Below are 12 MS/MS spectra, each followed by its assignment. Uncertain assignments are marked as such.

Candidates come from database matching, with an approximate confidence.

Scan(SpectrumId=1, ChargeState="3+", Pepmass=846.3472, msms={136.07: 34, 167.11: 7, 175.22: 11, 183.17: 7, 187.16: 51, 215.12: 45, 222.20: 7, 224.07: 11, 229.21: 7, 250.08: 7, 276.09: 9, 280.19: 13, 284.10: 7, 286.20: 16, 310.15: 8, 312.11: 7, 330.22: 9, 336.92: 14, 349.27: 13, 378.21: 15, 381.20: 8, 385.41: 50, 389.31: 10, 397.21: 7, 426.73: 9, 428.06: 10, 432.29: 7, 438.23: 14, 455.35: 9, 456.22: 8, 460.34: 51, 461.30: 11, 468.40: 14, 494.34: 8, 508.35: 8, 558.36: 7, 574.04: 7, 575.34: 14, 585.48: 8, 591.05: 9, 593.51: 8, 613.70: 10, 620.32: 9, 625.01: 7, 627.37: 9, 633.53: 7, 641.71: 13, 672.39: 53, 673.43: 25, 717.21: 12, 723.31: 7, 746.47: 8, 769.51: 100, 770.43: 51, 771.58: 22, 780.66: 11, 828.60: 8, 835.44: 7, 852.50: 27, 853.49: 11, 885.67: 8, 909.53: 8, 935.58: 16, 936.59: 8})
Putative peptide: DVATS(ph)PIS(ph)PTENNTT(ph)PPDALTR
Conf.: toss-up, 50%
Could also be: DVATS(ph)PISPT(ph)ENNTT(ph)PPDALTR (long shot, 10%); DVAT(ph)SPIS(ph)PTENNTT(ph)PPDALTR (long shot, 10%); DVATSPIS(ph)PT(ph)ENNTT(ph)PPDALTR (long shot, 5%)
These differ only in where the modification sits.
Peak labels (best match): y(1) (175.22), a(2) (187.16), b(2) (215.12), y(2) (276.09), b(3) (286.20), y(6)++ (336.92), y(7)++ (385.41), y(3) (389.31), y(8)-H3PO4++ (426.73), y(4) (460.34), y(4) M+1 (461.30), y(5)-NH3 (558.36), y(5) (575.34), y(6) (672.39), y(6) M+1 (673.43), y(7) (769.51), y(7) M+1 (770.43), y(8)-H3PO4 (852.50), y(8)-H3PO4 M+1 (853.49)

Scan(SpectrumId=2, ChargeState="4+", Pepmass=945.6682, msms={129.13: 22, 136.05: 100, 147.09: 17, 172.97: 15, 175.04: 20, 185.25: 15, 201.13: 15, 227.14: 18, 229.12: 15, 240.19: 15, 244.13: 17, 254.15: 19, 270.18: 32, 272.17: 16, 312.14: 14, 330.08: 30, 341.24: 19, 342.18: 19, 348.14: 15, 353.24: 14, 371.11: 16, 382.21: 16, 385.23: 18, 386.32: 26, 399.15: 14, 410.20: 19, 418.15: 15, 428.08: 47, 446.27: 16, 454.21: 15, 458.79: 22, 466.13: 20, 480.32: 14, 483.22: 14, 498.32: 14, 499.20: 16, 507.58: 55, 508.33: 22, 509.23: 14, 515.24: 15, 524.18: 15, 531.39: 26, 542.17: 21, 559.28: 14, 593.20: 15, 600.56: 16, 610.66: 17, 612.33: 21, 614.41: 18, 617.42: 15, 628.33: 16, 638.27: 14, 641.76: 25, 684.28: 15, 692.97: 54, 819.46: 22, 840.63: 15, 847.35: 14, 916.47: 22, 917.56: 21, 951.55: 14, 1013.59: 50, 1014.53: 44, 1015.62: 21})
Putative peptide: no confident match

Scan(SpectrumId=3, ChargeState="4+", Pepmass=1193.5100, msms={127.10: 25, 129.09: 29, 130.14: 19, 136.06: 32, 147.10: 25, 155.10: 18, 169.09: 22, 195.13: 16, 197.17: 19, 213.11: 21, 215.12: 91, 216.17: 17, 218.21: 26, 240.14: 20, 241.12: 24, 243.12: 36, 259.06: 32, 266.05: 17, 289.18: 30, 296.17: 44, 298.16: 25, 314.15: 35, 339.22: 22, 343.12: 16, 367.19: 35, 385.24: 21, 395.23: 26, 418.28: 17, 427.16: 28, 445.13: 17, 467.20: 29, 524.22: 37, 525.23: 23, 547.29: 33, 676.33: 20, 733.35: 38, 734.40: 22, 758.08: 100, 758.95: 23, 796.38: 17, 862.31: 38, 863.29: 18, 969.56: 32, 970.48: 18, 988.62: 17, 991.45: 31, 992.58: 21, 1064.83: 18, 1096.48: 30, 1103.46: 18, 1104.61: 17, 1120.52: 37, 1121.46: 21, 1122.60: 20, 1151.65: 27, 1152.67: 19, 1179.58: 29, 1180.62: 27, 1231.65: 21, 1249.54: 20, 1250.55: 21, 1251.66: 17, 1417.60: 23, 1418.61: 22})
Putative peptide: no reliable match

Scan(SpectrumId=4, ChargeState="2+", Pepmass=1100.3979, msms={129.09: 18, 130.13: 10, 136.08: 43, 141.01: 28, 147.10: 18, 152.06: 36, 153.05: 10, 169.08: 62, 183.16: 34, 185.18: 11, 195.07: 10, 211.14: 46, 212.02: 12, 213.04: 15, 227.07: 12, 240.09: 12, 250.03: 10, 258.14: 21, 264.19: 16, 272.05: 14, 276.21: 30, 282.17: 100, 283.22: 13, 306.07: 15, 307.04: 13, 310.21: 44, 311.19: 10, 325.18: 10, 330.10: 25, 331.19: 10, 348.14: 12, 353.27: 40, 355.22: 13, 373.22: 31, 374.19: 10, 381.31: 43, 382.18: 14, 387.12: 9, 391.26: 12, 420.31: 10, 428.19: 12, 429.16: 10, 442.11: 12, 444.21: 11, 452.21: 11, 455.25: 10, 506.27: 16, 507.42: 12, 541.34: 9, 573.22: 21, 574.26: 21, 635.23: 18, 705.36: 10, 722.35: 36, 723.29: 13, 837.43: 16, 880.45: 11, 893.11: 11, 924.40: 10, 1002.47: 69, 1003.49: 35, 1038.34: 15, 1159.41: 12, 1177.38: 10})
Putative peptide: APLVAS(ph)DSSSS(ph)GGSDSEDDEK
Conf.: long shot, 15%
Could also be: APLVASDS(ph)SSS(ph)GGSDSEDDEK (long shot, 15%); APLVASDSSS(ph)S(ph)GGSDSEDDEK (long shot, 10%); APLVAS(ph)DSSS(ph)SGGSDSEDDEK (long shot, 10%)
These differ only in where the modification sits.
Peak labels (best match): y(1)-H2O (129.09), a(2) (141.01), y(1) (147.10), b(2) (169.08), y(2)-H2O (258.14), b(3)-H2O (264.19), y(2) (276.21), b(3) (282.17), a(4) (353.27), b(4) (381.31), b(4) M+1 (382.18), y(3) (391.26), b(5) (452.21), y(4) (506.27), y(5) (635.23), y(6)-NH3 (705.36), y(6) (722.35), y(7) (837.43), a(9) (880.45), y(8) (924.40), y(10) (1038.34)

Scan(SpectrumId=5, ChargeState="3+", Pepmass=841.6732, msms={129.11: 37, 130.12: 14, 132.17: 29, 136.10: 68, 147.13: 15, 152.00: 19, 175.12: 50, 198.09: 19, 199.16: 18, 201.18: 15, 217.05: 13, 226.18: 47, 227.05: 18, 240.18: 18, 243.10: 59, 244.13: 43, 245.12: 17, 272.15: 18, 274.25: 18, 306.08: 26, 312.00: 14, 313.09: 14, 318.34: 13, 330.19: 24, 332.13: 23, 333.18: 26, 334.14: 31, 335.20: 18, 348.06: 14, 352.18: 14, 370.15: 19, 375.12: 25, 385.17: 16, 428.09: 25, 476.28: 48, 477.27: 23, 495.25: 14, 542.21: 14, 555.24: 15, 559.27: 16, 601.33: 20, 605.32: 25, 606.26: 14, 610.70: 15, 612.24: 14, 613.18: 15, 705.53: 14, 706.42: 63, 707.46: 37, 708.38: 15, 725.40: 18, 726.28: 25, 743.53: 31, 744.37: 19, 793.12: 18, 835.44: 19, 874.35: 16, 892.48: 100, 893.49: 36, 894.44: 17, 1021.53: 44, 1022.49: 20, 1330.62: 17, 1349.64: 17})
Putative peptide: NQSGATASSGDTES(ph)EEGETETTVR
Conf.: toss-up, 40%
Could also be: NQSGATASSGDT(ph)ESEEGETETTVR (long shot, 25%); NQSGATASS(ph)GDTESEEGETETTVR (long shot, 15%); NQSGATAS(ph)SGDTESEEGETETTVR (long shot, 15%)
These differ only in where the modification sits.
Peak labels (best match): y(1) (175.12), b(2) (243.10), y(2) (274.25), b(3)-NH3 (313.09), b(3) (330.19), b(4)-NH3 (370.15), y(3) (375.12), y(4) (476.28), b(6)-NH3 (542.21), b(6) (559.27), y(5) (605.32), b(7)-H2O (612.24), b(7)-NH3 (613.18), y(6) (706.42), y(6) M+1 (707.46), y(13)-H3PO4++ (725.40), y(7) (835.44), y(8) (892.48), y(8) M+1 (893.49), y(9) (1021.53), y(9) M+1 (1022.49)

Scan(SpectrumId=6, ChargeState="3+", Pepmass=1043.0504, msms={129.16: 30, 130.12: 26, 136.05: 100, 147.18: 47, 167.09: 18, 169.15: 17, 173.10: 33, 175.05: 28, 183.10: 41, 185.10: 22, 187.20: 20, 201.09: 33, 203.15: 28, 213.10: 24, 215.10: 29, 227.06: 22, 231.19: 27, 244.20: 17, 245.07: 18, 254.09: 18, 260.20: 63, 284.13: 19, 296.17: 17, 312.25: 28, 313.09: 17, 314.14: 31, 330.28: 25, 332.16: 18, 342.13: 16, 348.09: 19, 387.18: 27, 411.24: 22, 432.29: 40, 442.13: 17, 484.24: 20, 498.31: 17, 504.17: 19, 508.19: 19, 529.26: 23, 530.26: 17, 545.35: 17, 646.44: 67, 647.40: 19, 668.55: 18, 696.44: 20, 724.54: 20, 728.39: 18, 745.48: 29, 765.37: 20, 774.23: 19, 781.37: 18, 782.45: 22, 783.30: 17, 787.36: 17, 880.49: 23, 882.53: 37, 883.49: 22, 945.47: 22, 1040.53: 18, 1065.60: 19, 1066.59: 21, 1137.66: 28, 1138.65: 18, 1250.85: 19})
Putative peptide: unknown

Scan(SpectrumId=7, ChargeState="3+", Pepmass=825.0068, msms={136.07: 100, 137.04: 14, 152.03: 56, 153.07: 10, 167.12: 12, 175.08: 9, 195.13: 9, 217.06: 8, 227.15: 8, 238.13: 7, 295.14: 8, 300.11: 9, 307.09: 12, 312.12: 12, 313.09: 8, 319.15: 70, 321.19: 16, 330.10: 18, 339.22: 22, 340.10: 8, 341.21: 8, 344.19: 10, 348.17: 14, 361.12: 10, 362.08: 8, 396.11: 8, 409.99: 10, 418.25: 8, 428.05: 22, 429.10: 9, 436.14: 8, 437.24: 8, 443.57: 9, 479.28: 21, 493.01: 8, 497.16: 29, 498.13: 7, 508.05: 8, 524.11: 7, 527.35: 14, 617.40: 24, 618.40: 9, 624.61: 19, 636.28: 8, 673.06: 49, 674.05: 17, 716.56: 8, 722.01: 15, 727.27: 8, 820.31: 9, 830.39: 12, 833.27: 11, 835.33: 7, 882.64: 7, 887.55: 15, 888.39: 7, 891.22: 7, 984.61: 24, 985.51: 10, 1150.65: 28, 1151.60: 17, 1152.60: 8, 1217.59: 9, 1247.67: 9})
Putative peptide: AS(ph)PTGTPGTT(ph)PPPS(ph)PGGGVGGAAWR
Conf.: long shot, 35%
Could also be: ASPTGT(ph)PGTT(ph)PPPS(ph)PGGGVGGAAWR (long shot, 20%); ASPTGTPGT(ph)T(ph)PPPS(ph)PGGGVGGAAWR (long shot, 10%); AS(ph)PTGTPGT(ph)TPPPS(ph)PGGGVGGAAWR (long shot, 10%)
These differ only in where the modification sits.
Peak labels (best match): y(1) (175.08), b(3)-H3PO4 (238.13), b(3)-NH3 (319.15), b(4)-H3PO4 (339.22), b(4) (437.24), y(11)++ (493.01), y(12)-H3PO4++ (527.35), y(6) (617.40), y(6) M+1 (618.40), y(14)-H3PO4++ or y(13)++ (624.61), y(15)-H3PO4++ or y(14)++ (673.06), y(7) (716.56), y(15)++ (722.01), b(18)-H3PO4++ or y(9) (830.39), y(18)-H2O++ (882.64), y(10) (887.55), y(10) M+1 (888.39), y(11) (984.61), y(11) M+1 (985.51), y(14)-H3PO4 (1247.67)

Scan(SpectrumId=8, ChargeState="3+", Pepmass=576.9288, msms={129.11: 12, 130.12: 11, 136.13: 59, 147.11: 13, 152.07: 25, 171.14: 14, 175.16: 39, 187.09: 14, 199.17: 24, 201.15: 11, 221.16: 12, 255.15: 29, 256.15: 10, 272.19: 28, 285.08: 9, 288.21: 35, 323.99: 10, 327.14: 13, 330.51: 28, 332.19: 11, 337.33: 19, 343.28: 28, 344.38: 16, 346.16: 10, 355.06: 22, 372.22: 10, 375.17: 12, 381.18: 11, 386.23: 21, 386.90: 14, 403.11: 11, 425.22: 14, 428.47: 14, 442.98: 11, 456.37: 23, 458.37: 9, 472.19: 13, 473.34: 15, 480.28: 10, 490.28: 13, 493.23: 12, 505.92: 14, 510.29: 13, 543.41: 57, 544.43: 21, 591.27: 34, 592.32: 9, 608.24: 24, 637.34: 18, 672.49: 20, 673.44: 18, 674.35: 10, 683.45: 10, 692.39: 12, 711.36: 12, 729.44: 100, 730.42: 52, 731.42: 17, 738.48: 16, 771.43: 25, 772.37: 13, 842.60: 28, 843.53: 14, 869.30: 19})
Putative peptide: TRS(ph)PS(ph)PTLGESLAPR
Conf.: likely, 75%
Could also be: T(ph)RSPS(ph)PTLGESLAPR (long shot, 10%); TRS(ph)PSPT(ph)LGESLAPR (long shot, 10%)
These differ only in where the modification sits.
Peak labels (best match): y(1) (175.16), y(2) (272.19), y(3) (343.28), b(3) (425.22), y(4) (456.37), b(9)-H3PO4++ (480.28), y(5) (543.41), b(5)-H3PO4 (591.27), b(5)-H3PO4 M+1 (592.32), b(11)++ (637.34), y(6) (672.49), y(7) or b(13)++ (729.44), y(8) (842.60), y(8) M+1 (843.53)

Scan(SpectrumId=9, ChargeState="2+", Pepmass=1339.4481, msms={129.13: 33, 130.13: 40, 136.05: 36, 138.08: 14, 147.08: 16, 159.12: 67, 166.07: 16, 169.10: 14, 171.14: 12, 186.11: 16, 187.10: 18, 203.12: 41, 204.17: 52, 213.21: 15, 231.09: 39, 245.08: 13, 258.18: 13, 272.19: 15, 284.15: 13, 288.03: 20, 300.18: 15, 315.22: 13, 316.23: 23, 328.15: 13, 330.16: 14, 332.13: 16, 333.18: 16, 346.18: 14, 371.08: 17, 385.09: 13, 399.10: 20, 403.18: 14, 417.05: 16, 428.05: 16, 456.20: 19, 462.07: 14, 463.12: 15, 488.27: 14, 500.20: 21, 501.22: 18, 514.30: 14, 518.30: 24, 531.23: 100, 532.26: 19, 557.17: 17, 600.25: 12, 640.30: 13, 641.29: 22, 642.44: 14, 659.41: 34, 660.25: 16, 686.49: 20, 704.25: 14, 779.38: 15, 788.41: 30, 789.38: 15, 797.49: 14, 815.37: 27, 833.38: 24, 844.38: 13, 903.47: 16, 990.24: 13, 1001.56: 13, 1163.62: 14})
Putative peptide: no peptide assigned

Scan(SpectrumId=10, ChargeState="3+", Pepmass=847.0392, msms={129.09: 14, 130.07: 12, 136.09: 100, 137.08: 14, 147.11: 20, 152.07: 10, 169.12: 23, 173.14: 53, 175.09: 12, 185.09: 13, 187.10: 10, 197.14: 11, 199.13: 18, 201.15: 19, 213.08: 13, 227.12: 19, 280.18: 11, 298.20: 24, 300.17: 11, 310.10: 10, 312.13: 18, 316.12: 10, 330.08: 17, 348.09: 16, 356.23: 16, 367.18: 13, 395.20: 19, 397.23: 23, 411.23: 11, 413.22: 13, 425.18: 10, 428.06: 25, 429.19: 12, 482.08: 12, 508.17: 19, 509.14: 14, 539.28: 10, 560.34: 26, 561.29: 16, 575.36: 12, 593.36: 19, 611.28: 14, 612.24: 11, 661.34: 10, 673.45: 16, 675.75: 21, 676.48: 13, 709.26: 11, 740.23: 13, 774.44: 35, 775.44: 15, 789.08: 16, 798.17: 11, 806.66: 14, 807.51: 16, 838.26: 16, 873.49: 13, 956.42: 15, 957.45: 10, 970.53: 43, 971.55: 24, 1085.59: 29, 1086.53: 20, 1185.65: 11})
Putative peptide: SLPEES(ph)GEETDTVDPVTLYSYK
Conf.: toss-up, 40%
Could also be: SLPEESGEETDT(ph)VDPVTLYSYK (long shot, 30%); SLPEESGEET(ph)DTVDPVTLYSYK (long shot, 25%)
These differ only in where the modification sits.
Peak labels (best match): y(1)-H2O (129.09), immonium Y (136.09), y(1) (147.11), a(2) (173.14), y(3)++ (199.13), b(2) (201.15), b(3)-H2O (280.18), b(3) (298.20), y(2) (310.10), y(3) (397.23), y(4) (560.34), y(5) (673.45), y(6) (774.44), y(6) M+1 (775.44), y(7) (873.49), y(8) (970.53), y(8) M+1 (971.55), y(9) (1085.59), y(9) M+1 (1086.53)

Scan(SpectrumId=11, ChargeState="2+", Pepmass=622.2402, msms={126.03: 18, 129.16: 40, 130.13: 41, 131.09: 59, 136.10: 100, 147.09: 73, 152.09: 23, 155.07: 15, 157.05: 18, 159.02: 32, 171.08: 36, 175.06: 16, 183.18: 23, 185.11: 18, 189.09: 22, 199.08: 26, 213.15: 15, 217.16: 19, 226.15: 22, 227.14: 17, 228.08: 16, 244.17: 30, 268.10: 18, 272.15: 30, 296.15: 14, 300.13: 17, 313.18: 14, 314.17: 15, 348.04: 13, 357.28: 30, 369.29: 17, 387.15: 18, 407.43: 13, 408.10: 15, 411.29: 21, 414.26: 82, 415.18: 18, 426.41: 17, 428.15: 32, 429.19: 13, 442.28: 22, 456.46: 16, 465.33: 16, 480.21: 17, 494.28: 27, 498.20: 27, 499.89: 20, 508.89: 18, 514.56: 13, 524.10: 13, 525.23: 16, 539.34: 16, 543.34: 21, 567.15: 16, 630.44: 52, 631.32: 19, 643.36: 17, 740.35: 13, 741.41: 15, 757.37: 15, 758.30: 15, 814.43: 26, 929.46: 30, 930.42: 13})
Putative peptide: ESDS(ph)DSEGPIK
Conf.: very likely, 95%
Could also be: none
Peak labels: y(1)-H2O (129.16), y(1)-NH3 (130.13), y(1) (147.09), a(2) (189.09), b(2)-H2O (199.08), b(2) (217.16), y(5)++ (272.15), b(3)-H2O (314.17), y(3) (357.28), y(4) (414.26), y(4) M+1 (415.18), y(5) (543.34), y(6) (630.44), y(6) M+1 (631.32), y(8)-H3PO4 (814.43), y(9)-H3PO4 (929.46), y(9)-H3PO4 M+1 (930.42)

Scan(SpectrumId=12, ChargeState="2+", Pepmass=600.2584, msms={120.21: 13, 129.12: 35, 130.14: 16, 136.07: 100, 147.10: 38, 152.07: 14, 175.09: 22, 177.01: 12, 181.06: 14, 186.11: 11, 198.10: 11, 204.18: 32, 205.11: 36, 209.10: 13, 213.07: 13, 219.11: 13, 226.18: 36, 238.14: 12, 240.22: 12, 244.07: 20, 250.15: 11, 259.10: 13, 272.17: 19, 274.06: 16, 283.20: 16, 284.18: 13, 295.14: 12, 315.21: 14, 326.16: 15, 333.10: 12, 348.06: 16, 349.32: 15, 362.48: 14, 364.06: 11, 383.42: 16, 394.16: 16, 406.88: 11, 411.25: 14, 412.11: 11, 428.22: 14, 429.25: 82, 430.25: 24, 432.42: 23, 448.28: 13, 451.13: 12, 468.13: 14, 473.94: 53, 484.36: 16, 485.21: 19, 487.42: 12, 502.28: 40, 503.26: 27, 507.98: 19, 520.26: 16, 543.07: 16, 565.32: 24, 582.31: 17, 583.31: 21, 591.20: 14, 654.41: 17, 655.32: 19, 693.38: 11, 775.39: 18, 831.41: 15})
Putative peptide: FGSS(ph)SPQPQGK
Conf.: toss-up, 50%
Could also be: FGSSS(ph)PQPQGK (toss-up, 45%)
These differ only in where the modification sits.
Peak labels (best match): y(1)-H2O (129.12), y(1) (147.10), y(2)-H2O (186.11), y(2) (204.18), b(2) (205.11), b(3)-H2O (274.06), y(3)-NH3 (315.21), y(4)-H2O (411.25), y(4) (429.25), y(4) M+1 (430.25), b(5)-H3PO4 (448.28), precursor-H2O++ (591.20), y(6) (654.41)

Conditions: Sample organism: Mus musculus. The instrument used was Orbitrap Fusion Lumos. The fragment scans are low resolution (about ±0.5 m/z).